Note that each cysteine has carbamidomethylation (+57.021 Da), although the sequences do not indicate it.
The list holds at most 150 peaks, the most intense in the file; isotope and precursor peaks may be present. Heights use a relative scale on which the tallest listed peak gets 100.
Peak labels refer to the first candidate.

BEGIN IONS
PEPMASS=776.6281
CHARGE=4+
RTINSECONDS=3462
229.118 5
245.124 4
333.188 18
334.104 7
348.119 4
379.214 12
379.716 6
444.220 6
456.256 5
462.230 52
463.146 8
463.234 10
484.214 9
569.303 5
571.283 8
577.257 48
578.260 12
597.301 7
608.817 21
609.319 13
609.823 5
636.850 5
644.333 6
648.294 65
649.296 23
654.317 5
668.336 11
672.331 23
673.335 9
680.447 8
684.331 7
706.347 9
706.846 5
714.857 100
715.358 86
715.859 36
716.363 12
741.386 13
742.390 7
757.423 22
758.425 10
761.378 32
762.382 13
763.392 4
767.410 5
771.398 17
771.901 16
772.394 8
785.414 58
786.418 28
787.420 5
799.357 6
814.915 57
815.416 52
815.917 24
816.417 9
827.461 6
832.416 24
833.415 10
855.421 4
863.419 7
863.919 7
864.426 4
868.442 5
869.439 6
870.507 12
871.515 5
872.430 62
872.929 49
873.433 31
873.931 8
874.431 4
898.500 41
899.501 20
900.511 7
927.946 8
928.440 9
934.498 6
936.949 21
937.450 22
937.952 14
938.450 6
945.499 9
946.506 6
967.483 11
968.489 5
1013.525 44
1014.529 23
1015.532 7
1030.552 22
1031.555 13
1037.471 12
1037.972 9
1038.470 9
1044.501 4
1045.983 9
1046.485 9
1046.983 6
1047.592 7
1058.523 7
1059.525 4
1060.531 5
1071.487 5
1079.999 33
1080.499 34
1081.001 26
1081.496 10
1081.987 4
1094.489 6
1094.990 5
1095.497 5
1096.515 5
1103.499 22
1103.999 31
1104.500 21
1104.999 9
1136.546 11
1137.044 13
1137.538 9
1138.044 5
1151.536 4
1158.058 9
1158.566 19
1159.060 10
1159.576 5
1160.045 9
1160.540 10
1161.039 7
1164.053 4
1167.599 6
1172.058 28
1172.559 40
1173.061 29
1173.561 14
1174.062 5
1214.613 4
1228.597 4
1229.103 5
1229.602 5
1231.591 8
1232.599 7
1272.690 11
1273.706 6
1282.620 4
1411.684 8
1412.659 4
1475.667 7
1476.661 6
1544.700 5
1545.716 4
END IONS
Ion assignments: 333.188 y3, 462.230 y4, 577.257 y5, 648.294 y6, 761.378 y7, 832.416 y8, 945.499 y9, 1060.531 y10, 608.817 y11^2+, 714.857 y13^2+, 771.398 y14^2+, 814.915 y15^2+, 872.430 y16^2+, 936.949 y17^2+, 1045.983 y18^2+, 1103.499 y19^2+, 1160.045 y20^2+, 456.256 b4, 571.283 b5, 672.331 b6, 785.414 b7, 898.500 b8, 1013.525 b9, 1231.591 b10, 1475.667 b12, 1079.999 b18^2+, 1136.546 b19^2+, 1172.058 b20^2+, 1228.597 b21^2+, 245.124 y2-NH3, 444.220 y4-H2O, 1411.684 y13-NH3, 706.347 y13-NH3^2+, 863.419 y16-H2O^2+, 927.946 y17-H2O^2+, 1037.471 y18-NH3^2+, 1094.489 y19-H2O^2+, 1151.536 y20-NH3^2+, 654.317 b6-H2O, 767.410 b7-H2O, 1071.487 b18-NH3^2+, 1412.659 b25-H2O^2+, 644.333 a6, 757.423 a7, 870.507 a8, 229.118 int. LD, 334.104 int. DW(diox), 348.119 int. W(diox)E, 463.146 int. DW(diox)E, 484.214 int. PDRD, 597.301 int. PDRDL, 668.336 int. PDRDLA, 463.234 y4 iso1, 578.260 y5 iso1, 609.319 y11^2+ iso1, 609.823 y11^2+ iso2, 649.296 y6 iso1, 673.335 b6 iso1, 706.846 y13-NH3^2+ iso1, 715.358 y13^2+ iso1, 715.859 y13^2+ iso2, 716.363 y13^2+ iso3, 758.425 a7 iso1, 762.382 y7 iso1, 763.392 y7 iso2, 771.901 y14^2+ iso1, 786.418 b7 iso1, 787.420 b7 iso2, 815.416 y15^2+ iso1, 815.917 y15^2+ iso2, 816.417 y15^2+ iso3, 833.415 y8 iso1, 863.919 y16-H2O^2+ iso1, 864.426 y16-H2O^2+ iso2, 871.515 a8 iso1, 872.929 y16^2+ iso1, 873.433 y16^2+ iso2, 873.931 y16^2+ iso3, 899.501 b8 iso1, 900.511 b8 iso2, 928.440 y17-H2O^2+ iso1, 937.450 y17^2+ iso1, 937.952 y17^2+ iso2, 938.450 y17^2+ iso3, 946.506 y9 iso1, 1014.529 b9 iso1, 1015.532 b9 iso2, 1037.972 y18-NH3^2+ iso1, 1038.470 y18-NH3^2+ iso2, 1046.485 y18^2+ iso1, 1046.983 y18^2+ iso2, 1080.499 b18^2+ iso1, 1081.001 b18^2+ iso2, 1081.496 b18^2+ iso3, 1094.990 y19-H2O^2+ iso1, 1095.497 y19-H2O^2+ iso2, 1103.999 y19^2+ iso1, 1104.500 y19^2+ iso2, 1104.999 y19^2+ iso3, 1137.044 b19^2+ iso1, 1137.538 b19^2+ iso2, 1138.044 b19^2+ iso3, 1160.540 y20^2+ iso1, 1161.039 y20^2+ iso2, 1172.559 b20^2+ iso1, 1173.061 b20^2+ iso2, 1173.561 b20^2+ iso3, 1229.103 b21^2+ iso1, 1229.602 b21^2+ iso2, 1232.599 b10 iso1, 1476.661 b12 iso1
Likeliest peptide: GELRDTILDW(diox)EDSLPDRDLALADEASR
Assignment confidence: highly likely
Formula: C130H207N37O51
Error: +2.9 ppm
Explained intensity: 87%
Bond coverage: 20 of 26
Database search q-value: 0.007
Protein match: NAD-dependent protein deacylase sirtuin-6 (SIRT6, Q8N6T7)
Protein positions: 179-205
Protein's organism: Homo sapiens
Observed mass: 3102.483 Da
Order not shown by the fragments: G1-R4, P15-D16, A25-R27

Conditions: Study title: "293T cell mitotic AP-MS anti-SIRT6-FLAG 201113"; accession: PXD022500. Sample from Homo sapiens. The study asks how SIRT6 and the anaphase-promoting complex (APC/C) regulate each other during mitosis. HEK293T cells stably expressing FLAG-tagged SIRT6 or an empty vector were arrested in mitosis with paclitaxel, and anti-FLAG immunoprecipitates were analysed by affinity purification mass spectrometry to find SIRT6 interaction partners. Experimental condition: strain: HEK293T; material: cells; treatment: paclitaxel (mitotic arrest); time: mitosis; medium: DMEM with 10% fetal bovine serum; extract: anti-FLAG immunoprecipitation, in-gel digest. Enzyme: trypsin. Setup: Q Exactive HF, HCD.